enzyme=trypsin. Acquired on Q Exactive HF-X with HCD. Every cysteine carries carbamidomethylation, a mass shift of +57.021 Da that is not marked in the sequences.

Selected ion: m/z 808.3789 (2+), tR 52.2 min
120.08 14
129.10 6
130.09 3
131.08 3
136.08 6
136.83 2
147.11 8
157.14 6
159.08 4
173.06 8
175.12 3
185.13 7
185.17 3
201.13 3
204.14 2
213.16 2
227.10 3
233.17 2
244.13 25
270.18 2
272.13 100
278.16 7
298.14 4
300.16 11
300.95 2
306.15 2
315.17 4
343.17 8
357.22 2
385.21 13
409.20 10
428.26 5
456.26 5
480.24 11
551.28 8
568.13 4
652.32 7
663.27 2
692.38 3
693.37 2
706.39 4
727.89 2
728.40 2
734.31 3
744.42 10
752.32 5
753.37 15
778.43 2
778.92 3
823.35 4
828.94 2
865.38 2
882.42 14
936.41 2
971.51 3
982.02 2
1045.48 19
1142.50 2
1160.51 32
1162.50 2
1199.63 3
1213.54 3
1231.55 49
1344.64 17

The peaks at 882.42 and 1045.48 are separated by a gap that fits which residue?
Observed 163.06, residue mass 163.06, matched to tyrosine (Y).

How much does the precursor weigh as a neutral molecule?
First m/z − 1.00728, then × 2: 1614.743 Da.

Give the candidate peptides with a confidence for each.
* DGVIADYETTAAMMK (0.99)

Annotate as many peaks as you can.
* 147.11 = y1
* 278.16 = y2
* 409.20 = y3
* 480.24 = y4
* 551.28 = y5
* 652.32 = y6
* 753.37 = y7
* 882.42 = y8
* 1045.48 = y9
* 1160.51 = y10
* 1231.55 = y11
* 1344.64 = y12
* 173.06 = b2
* 272.13 = b3
* 385.21 = b4
* 456.26 = b5
* 129.10 = y1-H2O
* 130.09 = y1-NH3
* 1142.50 = y10-H2O
* 1213.54 = y11-H2O
* 244.13 = a3
* 357.22 = a4
* 428.26 = a5
* 157.14 = int. IA-CO
* 185.13 = int. IA
* 185.17 = int. VI-CO
* 213.16 = int. VI
* 270.18 = int. GVI
* 300.16 = int. IAD
* 136.08 = Y immonium

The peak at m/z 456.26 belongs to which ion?
m/z 456.26 is due to b5, that is, the first 5 residues (DGVIA), charge 1+.

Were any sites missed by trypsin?
No missed cleavages.